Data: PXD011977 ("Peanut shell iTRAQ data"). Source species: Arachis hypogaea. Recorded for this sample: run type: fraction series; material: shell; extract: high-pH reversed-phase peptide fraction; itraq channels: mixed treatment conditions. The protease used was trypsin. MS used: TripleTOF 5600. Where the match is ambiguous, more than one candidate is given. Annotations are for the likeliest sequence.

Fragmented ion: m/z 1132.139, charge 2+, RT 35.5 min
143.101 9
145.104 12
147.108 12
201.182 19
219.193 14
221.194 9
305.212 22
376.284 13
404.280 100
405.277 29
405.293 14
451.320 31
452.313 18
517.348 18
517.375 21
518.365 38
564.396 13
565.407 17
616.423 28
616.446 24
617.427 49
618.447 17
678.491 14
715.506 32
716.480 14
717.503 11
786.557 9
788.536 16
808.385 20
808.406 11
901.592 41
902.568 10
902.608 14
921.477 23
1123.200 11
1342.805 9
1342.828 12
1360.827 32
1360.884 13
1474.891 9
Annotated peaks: 451.320 (y1 +K[iTRAQ8plex]); 1342.805 (y9); 808.406 (b5); 921.477 (b6 +L); 305.212 (whole tag)
Best candidate: [iTRAQ8plex]-STAEDLPPGWIIEVK[iTRAQ8plex] (tentative)
Neutral mass: 2262.263 Da